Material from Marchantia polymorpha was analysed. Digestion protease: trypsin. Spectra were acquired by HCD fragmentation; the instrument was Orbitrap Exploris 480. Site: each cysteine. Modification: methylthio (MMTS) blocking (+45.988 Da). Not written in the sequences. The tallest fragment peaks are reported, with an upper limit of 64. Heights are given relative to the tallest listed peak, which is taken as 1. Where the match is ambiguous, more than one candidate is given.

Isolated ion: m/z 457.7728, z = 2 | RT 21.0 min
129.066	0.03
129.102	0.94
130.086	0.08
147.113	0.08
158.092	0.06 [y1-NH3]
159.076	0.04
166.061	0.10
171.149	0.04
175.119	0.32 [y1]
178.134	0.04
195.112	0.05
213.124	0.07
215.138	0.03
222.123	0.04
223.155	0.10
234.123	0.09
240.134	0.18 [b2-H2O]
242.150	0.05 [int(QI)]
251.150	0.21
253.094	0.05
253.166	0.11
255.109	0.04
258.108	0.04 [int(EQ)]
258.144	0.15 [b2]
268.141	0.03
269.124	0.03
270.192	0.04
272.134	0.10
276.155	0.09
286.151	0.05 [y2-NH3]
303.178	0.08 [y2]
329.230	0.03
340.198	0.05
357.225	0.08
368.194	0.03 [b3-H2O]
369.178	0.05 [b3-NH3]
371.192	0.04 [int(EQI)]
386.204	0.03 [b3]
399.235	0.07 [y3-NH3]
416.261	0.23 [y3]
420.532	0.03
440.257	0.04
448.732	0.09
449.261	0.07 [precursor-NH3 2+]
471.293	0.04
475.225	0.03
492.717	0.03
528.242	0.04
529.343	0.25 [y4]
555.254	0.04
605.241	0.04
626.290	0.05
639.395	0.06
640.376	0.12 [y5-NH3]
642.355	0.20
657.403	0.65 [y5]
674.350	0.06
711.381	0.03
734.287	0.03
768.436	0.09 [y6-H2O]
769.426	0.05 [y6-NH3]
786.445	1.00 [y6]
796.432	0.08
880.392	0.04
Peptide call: KEQILQR
Match confidence: secure
Close rivals: nothing close
Modifications: none; Monoisotopic mass: 913.5345 Da; Precursor error: -3.8 ppm; Bonds covered: 6 of 6; Source protein: Uncharacterized protein (AXG93_3271s1390, A0A176VQR5); Observed mass: 913.531 Da; Residues the ladder does not order: none